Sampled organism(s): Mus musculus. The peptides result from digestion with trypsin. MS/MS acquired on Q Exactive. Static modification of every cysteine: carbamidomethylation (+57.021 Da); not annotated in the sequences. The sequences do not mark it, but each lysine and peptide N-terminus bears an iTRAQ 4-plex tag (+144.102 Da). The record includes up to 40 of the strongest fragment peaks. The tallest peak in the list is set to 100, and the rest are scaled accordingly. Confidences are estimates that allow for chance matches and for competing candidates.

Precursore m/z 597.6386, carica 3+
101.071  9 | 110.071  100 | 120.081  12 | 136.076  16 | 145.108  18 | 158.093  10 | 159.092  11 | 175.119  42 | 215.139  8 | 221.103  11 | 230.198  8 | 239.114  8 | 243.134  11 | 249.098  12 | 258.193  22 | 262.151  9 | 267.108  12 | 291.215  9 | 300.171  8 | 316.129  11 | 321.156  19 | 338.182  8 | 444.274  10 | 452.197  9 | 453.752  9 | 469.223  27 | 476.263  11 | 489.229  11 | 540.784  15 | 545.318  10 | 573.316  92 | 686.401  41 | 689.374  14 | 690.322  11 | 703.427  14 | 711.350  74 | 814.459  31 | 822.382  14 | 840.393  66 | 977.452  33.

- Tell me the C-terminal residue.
  Arginine [R].

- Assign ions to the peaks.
  101.07 Q immonium
110.07 H immonium
136.08 Y immonium
145.11 intact tag
158.09 y1-17
159.09 W immonium
175.12 y1
215.14 internal EL-28
230.20 a1
239.11 internal HE-28
243.13 internal EL
249.10 internal HE-18
258.19 b1
267.11 internal HE
316.13 internal WE
321.16 y2-17
338.18 y2
444.27 b2
452.20 y3-17
469.22 y3
476.26 b6^2
489.23 y7^2
540.78 b7^2
545.32 a3
573.32 b3
686.40 b4
711.35 y5
814.46 b5
822.38 y6-18
840.39 y6
977.45 y7

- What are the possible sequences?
  LWELQHEIEMYR (99%)

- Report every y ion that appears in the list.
  y1, y2, y3, y5, y6 and y7.

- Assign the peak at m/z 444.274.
  m/z 444.274: b2, the first 2 residues (LW), charge 1+.

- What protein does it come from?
  Fatty-acid amide hydrolase 1 (Faah, O08914), residues 444 to 455.